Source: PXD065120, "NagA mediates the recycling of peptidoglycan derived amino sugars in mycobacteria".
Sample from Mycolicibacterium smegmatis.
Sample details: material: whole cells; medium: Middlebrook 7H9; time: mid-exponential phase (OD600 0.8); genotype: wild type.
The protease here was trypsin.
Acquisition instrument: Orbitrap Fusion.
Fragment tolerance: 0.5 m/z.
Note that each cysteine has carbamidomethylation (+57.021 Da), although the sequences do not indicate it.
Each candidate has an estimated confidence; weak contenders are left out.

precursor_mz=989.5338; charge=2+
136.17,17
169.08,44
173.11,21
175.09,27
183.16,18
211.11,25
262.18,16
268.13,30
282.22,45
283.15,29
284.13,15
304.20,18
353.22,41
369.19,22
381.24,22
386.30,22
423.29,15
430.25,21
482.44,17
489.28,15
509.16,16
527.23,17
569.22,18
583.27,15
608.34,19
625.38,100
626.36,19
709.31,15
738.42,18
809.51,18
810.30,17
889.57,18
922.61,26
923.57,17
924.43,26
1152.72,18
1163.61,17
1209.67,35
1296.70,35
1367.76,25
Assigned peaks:
175.09 y1 +R
386.30 y3 +PN
625.38 y6 +PAA
738.42 y7 +L
809.51 y8 +A
922.61 y9 +L
1152.72 y11 +TE
1209.67 y12 +G
1296.70 y13 +S
1367.76 y14 +A
211.11 b2 +LP
282.22 b3 +A
381.24 b4 +V
482.44 b5 +T
369.19 y3-NH3
608.34 y6-NH3
183.16 a2
353.22 a4
626.36 y6+i
923.57 y9+i
Potential peptides: {"LPAVTEASGTELALPAAPNR": 0.99}
Theoretical neutral mass: 1977.0531 Da; Mass error: -0.0 ppm; Source protein: D-alanine--D-alanine ligase (ddl, A0QUZ7); Protein positions: 73-92